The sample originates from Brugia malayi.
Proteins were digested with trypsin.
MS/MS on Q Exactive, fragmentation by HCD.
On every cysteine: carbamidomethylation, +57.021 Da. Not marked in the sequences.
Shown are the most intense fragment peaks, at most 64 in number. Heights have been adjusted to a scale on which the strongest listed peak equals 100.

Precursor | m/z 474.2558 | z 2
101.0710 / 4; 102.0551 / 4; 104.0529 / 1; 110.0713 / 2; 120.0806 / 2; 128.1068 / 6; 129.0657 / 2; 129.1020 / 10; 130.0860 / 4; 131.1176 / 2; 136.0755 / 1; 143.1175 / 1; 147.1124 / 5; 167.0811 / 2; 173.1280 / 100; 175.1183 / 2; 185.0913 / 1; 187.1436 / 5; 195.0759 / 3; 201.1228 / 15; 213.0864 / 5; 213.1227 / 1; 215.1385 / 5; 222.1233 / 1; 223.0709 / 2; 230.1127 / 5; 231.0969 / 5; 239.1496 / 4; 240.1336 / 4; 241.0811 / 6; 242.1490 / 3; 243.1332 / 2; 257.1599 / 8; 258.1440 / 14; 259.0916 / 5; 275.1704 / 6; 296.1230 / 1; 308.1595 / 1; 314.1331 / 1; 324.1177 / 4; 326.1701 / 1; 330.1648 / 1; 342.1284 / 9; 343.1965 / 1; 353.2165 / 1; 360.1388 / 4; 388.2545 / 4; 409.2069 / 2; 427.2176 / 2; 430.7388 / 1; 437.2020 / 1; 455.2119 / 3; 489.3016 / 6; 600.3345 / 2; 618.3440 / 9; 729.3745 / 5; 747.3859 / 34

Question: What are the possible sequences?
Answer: {"SLEETLQK": "99%"}

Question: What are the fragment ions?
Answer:
mz,ion
101.07,immonium Q
102.06,immonium E
129.10,y1-18
130.09,y1-17
147.11,y1
173.13,a2
187.14,internal TL-28
201.12,b2
213.09,internal ET-18
215.14,internal TL
231.10,internal ET
241.08,internal EE-18
242.15,internal LQ
243.13,internal LE
257.16,y2-18
258.14,y2-17
259.09,internal EE
275.17,y2
330.16,b3
342.13,internal EET-18
343.20,internal TLQ
360.14,internal EET
388.25,y3
430.74,y7^2
489.30,y4
600.33,y5-18
618.34,y5
729.37,y6-18
747.39,y6

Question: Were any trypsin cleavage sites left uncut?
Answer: Missed sites: 0.

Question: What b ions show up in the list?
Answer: b2 and b3.